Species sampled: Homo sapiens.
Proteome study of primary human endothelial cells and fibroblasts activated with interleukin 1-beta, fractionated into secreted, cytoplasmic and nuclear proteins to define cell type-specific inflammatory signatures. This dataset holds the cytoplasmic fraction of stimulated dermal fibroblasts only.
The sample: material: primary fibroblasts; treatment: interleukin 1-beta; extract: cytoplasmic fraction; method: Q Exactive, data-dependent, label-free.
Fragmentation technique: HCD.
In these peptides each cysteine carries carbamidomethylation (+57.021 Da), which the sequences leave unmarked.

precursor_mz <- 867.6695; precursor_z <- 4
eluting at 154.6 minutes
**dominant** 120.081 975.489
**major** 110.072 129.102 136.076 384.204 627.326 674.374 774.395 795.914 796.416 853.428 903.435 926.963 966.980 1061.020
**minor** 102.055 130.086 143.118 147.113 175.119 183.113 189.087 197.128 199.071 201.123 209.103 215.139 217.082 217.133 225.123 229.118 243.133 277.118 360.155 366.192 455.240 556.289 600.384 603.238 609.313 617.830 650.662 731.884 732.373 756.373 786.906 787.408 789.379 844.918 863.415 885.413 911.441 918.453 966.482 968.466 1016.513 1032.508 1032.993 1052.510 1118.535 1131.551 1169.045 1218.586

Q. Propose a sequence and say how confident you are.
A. VFHATAFELDTDGNPFDQDIYGREELRSPK
Match confidence: secure
Competing matches: none

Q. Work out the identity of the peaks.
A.
mz,ion
975.49,y16(2+)
120.08,immonium F
903.44,b8
796.42,y13(2+) isotope
853.43,y14(2+)
795.91,y13(2+)
129.10,y1-H2O
110.07,immonium H
674.37,y11(2+)
926.96,y15(2+)
627.33,b6
774.40,b7
384.20,b3
136.08,immonium Y
966.98,y16-NH3(2+)
1061.02,y18(2+)
217.08,internal DT
609.31,b6-H2O
787.41,y13-NH3(2+)
215.14,internal EL-CO
600.38,y5
209.10,internal HA
1118.54,y19(2+)
966.48,y16-H2O(2+)
650.66,y16(3+)
199.07,internal DT-H2O
731.88,y12(2+)
229.12,internal LD
455.24,b4
102.06,immonium E
1016.51,b9
556.29,b5
1131.55,b10
147.11,y1
617.83,y10(2+)
1052.51,y18-NH3(2+)
243.13,internal EL
225.12,internal EL-H2O
277.12,internal FE
1032.51,y17(2+)
360.16,internal PFD
603.24,internal PFDQD
130.09,y1-NH3
189.09,internal DT-CO
918.45,y15-NH3(2+)
844.92,y14-NH3(2+)
366.19,b3-H2O
201.12,internal LD-CO
863.42,prec-NH3(4+)
786.91,y13-H2O(2+)

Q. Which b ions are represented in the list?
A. b3, b4, b5, b6, b7, b8, b9 and b10.